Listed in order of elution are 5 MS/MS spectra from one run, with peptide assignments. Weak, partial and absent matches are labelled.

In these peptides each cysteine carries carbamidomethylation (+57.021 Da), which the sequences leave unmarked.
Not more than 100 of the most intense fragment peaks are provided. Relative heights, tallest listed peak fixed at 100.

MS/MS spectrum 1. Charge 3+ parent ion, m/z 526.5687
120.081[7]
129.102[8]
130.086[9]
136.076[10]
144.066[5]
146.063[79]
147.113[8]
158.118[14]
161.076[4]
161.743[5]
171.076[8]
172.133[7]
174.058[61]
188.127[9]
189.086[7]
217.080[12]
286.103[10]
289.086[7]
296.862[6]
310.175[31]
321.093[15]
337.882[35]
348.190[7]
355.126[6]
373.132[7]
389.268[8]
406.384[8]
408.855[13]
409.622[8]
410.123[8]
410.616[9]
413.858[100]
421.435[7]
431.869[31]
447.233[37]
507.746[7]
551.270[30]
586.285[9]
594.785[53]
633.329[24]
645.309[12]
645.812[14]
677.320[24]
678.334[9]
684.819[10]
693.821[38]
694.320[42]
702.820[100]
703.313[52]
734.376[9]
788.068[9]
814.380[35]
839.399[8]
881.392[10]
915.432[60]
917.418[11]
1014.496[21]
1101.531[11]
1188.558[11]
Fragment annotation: y1 +K (147.11), y2 +Y (310.18), y3 +H (447.23), y5 +TE (677.32), y6 +H (814.38), y7 +T (915.43), y8 +V (1014.50), y8^2 (507.75), y9 +S (1101.53), y9^2 (551.27), y10 +S (1188.56), y10^2 (594.79), y11^2 +T (645.31), y12^2 +D (702.82), b1 +[Acetyl]-M (174.06), b2 +D (289.09), y1-18 (129.10), y1-17 (130.09), y12-18^2 (693.82), a1 (146.06), internal TS-18 (171.08), internal TS (189.09), internal DT (217.08), Imm-Y (136.08), y11^2+i (645.81), y12-18^2+i (694.32)
Suggested sequence: [Acetyl]-MDTSSVTHTEHYK
Match probability: 99%
Precursor neutral mass: 1576.684 Da

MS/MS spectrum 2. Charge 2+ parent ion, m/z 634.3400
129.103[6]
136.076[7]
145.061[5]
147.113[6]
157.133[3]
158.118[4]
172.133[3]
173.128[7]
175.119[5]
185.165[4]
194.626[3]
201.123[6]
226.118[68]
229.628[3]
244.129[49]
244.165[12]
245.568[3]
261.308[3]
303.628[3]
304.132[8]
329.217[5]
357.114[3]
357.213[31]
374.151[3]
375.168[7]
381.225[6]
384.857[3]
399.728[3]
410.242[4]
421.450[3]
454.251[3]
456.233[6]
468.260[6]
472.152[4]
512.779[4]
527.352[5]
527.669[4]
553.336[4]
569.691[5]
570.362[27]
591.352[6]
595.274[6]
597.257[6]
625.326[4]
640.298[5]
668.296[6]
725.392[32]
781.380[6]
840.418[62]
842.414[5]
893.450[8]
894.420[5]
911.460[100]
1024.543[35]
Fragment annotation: y1 +K (147.11), y2 +P (244.17), y3 +H (381.23), y4 +S (468.26), y7 +GSL (725.39), y8 +D (840.42), y9 +A (911.46), y9^2 (456.23), y10 +I (1024.54), y10^2 (512.78), b1 +[Carbamyl]-T (145.06), b2 +V (244.13), b3 +I (357.21), y1-18 (129.10), y9-18 (893.45), b2-18 (226.12), b4-18 (410.24), a3 (329.22), prec-18^2 (625.33), internal SL-28 (173.13), internal SL (201.12)
Suggested sequence: [Carbamyl]-TVIADGSLSHPK
Match probability: 90%
Precursor neutral mass: 1266.665 Da

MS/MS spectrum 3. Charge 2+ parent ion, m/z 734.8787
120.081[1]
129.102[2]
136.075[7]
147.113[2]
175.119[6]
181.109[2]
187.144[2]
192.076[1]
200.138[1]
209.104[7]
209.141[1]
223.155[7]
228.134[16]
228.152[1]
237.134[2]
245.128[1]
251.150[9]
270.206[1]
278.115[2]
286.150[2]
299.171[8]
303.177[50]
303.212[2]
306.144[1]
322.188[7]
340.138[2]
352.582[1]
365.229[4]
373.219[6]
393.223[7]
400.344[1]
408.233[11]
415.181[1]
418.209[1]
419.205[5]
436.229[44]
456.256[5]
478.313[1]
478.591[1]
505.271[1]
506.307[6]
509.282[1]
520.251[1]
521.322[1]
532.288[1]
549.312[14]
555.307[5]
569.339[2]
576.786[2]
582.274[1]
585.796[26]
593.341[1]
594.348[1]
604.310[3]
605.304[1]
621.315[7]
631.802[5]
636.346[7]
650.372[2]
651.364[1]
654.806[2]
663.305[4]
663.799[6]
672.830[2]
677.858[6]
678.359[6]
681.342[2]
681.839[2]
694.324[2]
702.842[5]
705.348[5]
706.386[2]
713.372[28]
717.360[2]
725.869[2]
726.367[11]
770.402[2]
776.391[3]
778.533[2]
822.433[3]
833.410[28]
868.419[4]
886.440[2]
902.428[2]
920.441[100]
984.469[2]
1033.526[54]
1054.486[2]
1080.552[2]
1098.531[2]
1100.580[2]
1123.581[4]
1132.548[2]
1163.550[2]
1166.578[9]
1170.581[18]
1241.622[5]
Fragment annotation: y1 +R (175.12), y2 +Q (303.18), y3 +D (418.21), y5 +SV (604.31), y6 +T (705.35), y7 +A (776.39), y8 +G (833.41), y9 +S (920.44), y10 +I (1033.53), y11 +H (1170.58), y11^2 (585.80), y12 +A (1241.62), y12^2 (621.32), y13^2 +L (677.86), b2 +[Carbamyl]-AL (228.13), b3 +A (299.17), b4 +H (436.23), b5 +I (549.31), b6 +S (636.35), b12 (1166.58), y2-17 (286.15), y9-18 (902.43), y11-18^2 (576.79), a2 (200.14), a4 (408.23), a5 (521.32), prec-18^2 (725.87), prec-17^2 (726.37), internal AH-28 (181.11), internal AH (209.10), internal HI-28 (223.16), internal HI (251.15), internal LAH (322.19), y13^2+i (678.36)
Suggested sequence: [Carbamyl]-ALAHISGATSVDQR
Match probability: 99%
Precursor neutral mass: 1467.743 Da

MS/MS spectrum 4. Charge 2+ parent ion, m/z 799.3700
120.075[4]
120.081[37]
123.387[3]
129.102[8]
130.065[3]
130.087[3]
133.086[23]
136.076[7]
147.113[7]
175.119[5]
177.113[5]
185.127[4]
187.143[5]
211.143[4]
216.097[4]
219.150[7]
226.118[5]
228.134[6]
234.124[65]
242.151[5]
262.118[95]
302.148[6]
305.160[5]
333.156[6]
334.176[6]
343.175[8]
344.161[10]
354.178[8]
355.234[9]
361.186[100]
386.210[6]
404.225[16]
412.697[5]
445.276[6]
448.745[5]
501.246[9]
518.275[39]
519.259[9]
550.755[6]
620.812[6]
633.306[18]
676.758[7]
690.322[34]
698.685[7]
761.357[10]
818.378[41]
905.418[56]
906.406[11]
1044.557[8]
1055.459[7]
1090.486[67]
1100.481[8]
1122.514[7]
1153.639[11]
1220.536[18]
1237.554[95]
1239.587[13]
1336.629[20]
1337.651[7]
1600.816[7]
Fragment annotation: y1 +K (147.11), y3 +WA (404.23), y4 +N (518.28), y5 +N[Deamidated] (633.31), y6 +G (690.32), y7 +A (761.36), y8 +G (818.38), y9 +S (905.42), y11 +GQ (1090.49), y12 +F (1237.55), y13 +V (1336.63), b2 +NF (262.12), b3 +V (361.19), y1-18 (129.10), y1-17 (130.09), y4-17 (501.25), y12-17 (1220.54), b3-18 (343.18), b3-17 (344.16), a2 (234.12), internal QS (216.10), internal FGQ (333.16), Imm-F (120.08)
Suggested sequence: NFVFGQSGAGN[Deamidated]NWAK
Match probability: 65%
Could also be: NFVFGQSGAGNN[Deamidated]WAK, 30%
Precursor neutral mass: 1596.725 Da

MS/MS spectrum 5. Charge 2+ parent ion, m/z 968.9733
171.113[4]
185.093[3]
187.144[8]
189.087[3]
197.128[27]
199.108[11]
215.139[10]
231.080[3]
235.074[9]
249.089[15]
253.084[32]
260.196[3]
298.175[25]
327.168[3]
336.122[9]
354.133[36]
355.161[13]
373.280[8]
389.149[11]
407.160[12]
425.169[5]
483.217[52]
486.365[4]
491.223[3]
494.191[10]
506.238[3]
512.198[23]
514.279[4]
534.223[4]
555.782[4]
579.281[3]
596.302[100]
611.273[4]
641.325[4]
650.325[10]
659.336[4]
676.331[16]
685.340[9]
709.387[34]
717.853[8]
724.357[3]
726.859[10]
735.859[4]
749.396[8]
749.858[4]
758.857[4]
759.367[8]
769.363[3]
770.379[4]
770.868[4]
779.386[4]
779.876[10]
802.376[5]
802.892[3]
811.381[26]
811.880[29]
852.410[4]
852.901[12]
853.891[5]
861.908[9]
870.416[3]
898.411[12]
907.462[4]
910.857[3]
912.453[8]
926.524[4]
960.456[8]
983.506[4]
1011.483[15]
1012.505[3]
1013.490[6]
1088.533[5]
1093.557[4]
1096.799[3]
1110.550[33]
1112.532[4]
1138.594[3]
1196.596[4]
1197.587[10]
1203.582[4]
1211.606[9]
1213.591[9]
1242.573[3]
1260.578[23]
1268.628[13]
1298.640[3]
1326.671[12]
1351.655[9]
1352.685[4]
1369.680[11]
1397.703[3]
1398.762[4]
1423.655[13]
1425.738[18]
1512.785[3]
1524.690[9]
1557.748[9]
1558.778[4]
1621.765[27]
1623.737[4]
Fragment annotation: y2 +M[Oxidation]S (253.08), y3 +T (354.13), y4 +A (425.17), y5 +S (512.20), y6 +V (611.27), y7 +L (724.36), y10 +LNH (1088.53), y11 +D (1203.58), y12 +G (1260.58), y13 +Y (1423.66), y14 +T (1524.69), y15 +P (1621.77), y15^2 (811.38), y16^2 +T (861.91), b2 +LT (215.14), b5 +TPT (514.28), b11 (1213.59), b12 +L (1326.67), b13 +V (1425.74), b14 +S (1512.79), y2-64 (189.09), y2-18 (235.07), y3-18 (336.12), y4-18 (407.16), y5-18 (494.19), y12-64 (1196.60), y12-18 (1242.57), y15-64 (1557.75), y15-64^2 (779.39), y15-18^2 (802.38), y16-18^2 (852.90), b2-18 (197.13), b3-18 (298.18), b6-18 (659.34), a2 (187.14), prec-17^2 (960.46), internal PTYGD (534.22), y15^2+i (811.88)
Suggested sequence: LTTPTYGDLNHLVSATM[Oxidation]S
Match probability: 99%
Precursor neutral mass: 1935.932 Da

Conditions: Origin (species): Homo sapiens. Sample conditions: run type: fraction series; strain: HEK293; material: cells; fraction: 08. Fragmentation was done with HCD.